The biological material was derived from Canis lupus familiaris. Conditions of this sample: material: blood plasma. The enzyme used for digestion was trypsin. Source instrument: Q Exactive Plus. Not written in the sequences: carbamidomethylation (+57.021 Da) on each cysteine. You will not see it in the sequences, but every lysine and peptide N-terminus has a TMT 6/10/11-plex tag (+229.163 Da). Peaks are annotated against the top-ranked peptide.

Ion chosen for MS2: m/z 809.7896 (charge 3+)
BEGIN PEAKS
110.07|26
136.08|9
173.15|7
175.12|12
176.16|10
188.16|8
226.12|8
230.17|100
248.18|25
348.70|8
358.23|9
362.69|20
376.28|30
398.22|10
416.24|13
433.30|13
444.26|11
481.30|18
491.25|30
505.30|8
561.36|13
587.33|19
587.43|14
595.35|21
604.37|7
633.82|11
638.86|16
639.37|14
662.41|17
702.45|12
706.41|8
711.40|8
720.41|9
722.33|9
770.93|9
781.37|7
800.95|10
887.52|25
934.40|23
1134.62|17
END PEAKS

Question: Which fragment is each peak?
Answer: 376.28 y1, 433.30 y2, 561.36 y3, 662.41 y4, 887.52 y6, 444.26 y6^2, 587.43 b1, 481.30 b4^2, 595.35 b6^2, 638.86 b7^2, 720.41 b8^2, 770.93 b9^2, 1134.62 y8-NH3, 711.40 b8-H2O^2, 136.08 Y immonium, 230.17 tag ion

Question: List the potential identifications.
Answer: KPYNVESYTPQTQGK, 99%

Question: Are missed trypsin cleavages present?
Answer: Zero missed sites.

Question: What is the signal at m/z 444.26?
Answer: m/z 444.26 corresponds to y6^2, i.e. the last 6 residues (PQTQGK), charge 2+.